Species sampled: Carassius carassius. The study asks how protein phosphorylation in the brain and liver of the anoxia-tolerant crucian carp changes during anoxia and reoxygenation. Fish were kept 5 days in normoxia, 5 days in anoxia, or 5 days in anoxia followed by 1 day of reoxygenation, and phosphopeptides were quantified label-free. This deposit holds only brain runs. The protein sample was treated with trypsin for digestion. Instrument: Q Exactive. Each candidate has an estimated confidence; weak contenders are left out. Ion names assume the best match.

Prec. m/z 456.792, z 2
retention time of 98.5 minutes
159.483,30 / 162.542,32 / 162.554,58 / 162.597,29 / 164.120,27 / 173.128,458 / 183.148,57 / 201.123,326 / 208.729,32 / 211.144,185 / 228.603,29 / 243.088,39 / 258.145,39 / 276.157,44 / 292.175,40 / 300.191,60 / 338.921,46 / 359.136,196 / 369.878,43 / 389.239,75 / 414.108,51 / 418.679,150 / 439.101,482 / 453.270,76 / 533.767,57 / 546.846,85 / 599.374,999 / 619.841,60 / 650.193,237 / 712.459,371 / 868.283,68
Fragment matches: y2 (276.16) | y3 (389.24) | y5 (599.37) | y5 2+ (300.19) | y6 (712.46) | b2 (201.12) | y2-H2O (258.15) | a2 (173.13) | int. IP-CO (183.15) | int. IP (211.14) | int. PLLE (453.27)
Interpretation: SLIPLLEK
Confidence: 95%
Modifications: none
Elemental formula: C43H77N9O12
Calculated monoisotopic mass: 911.5692 Da
Matched intensity: 60%
Bonds covered: 4 of 7
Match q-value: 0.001
Measured neutral mass: 911.569 Da
Stretches of unproven order: S1-L2, P4-L5, E7-K8